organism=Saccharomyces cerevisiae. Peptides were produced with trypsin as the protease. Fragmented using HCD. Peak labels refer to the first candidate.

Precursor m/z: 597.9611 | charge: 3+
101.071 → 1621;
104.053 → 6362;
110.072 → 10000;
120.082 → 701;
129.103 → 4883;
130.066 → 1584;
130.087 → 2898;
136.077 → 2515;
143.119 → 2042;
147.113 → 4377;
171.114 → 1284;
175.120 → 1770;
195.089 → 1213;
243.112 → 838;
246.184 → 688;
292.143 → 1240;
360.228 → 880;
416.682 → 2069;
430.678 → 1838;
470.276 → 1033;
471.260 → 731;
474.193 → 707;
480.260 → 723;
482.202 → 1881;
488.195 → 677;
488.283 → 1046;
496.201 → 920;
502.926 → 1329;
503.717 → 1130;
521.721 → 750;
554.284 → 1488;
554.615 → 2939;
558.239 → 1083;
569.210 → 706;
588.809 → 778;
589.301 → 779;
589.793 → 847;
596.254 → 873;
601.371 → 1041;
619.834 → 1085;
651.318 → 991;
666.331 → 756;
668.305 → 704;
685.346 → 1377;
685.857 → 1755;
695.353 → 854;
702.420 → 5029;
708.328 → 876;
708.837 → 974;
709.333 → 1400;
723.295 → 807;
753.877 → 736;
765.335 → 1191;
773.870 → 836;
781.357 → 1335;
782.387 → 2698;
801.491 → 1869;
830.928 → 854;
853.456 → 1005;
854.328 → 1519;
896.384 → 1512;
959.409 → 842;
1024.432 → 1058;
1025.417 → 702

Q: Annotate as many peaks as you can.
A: y1 +K 147.113 | y2 +V 246.184 | y3 +N 360.228 | y4 +Q 488.283 | y5 +I 601.371 | y6 +T 702.420 | y7 +V 801.491 | y11²⁺ 619.834 | y12²⁺ +M 685.346 | y13²⁺ +H 753.877 | y13³⁺ 502.926 | y14²⁺ +G 782.387 | y15²⁺ +P 830.928 | y15³⁺ 554.284 | b8 854.328 | b9²⁺ +H 496.201 | b11²⁺ +VT 596.254 | y1-H2O 129.103 | y1-NH3 130.087 | y4-H2O 470.276 | y4-NH3 471.260 | y14-NH3²⁺ 773.870 | b13-NH3²⁺ 708.328 | b14-NH3²⁺ 765.335 | int GH 195.089 | int QN 243.112 | int PGH 292.143 | immonium Q 101.071 | immonium M 104.053 | immonium H 110.072 | y15³⁺ M+1 554.615

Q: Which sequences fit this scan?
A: MPGHMGNEHVTIQNVK
Chance of being right: 0.99
Alternatives: none